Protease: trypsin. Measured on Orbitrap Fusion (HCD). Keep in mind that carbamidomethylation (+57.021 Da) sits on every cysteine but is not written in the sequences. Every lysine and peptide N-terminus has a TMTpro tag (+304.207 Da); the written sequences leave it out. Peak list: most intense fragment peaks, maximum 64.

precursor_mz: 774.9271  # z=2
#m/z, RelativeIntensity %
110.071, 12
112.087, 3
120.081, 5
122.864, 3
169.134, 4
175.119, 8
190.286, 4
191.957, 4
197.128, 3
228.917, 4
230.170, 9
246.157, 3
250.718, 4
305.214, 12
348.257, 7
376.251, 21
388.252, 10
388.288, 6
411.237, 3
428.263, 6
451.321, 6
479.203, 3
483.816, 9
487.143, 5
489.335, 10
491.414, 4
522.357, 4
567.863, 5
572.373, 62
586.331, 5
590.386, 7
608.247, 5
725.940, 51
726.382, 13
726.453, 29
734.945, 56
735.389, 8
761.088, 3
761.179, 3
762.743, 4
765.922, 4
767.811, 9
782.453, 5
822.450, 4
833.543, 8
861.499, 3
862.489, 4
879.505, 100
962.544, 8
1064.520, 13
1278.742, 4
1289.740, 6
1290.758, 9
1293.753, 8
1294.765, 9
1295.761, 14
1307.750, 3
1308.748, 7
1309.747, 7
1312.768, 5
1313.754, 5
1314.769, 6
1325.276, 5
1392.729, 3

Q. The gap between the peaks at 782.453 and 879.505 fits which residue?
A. The two peaks differ by 97.052; this matches proline (P), residue mass 97.053.

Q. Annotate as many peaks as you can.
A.
- 175.119: y1 +R
- 428.263: y4 +PVG
- 586.331: y6 +AS
- 782.453: y8 +PV
- 879.505: y9 +P
- 376.251: b1 +A
- 489.335: b2 +I
- 411.237: y4-NH3
- 861.499: y9-H2O
- 962.544: y10-H3PO4
- 572.373: b3-H3PO4
- 348.257: a1
- 725.940: p-H3PO4(2+)
- 765.922: p-H2O(2+)
- 169.134: int(PV-CO)
- 197.128: int(PV)
- 112.087: imm R-NH3
- 305.214: tag ion

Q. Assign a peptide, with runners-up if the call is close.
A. AIT[+79.9663]PPVASPVGR, 99%

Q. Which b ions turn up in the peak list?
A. b1 and b2.

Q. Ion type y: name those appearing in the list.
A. y1, y4, y6, y8 and y9.

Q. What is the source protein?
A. Trafficking protein particle complex subunit 14 (Trappc14, Q3UTZ3), residues 539 to 550.